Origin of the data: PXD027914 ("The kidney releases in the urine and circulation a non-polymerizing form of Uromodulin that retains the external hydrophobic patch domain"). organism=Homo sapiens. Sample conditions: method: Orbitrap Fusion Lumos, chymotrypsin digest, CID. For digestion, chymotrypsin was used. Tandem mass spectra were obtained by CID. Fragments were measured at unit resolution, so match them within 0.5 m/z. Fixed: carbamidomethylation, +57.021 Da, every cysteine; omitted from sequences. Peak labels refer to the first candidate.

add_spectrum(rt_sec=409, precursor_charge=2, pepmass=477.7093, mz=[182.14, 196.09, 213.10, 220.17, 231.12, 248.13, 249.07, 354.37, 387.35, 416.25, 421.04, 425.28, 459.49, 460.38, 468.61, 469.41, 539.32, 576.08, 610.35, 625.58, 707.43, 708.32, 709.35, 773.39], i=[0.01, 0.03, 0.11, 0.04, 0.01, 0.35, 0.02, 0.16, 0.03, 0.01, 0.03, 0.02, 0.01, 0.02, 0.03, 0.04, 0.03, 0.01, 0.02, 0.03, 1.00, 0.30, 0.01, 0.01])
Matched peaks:
182.14 → y1
220.17 → a2
248.13 → b2
354.37 → y6++
387.35 → b7++
416.25 → b4
425.28 → y3
468.61 → precursor-H2O++
539.32 → y4
707.43 → y6
708.32 → y6 isotope
773.39 → b7
Proposed peptide: SCPANSRY (prob. 0.99)
Precursor error: +1.6 ppm; Bond coverage: 4 of 7; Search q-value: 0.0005; Organism: Homo sapiens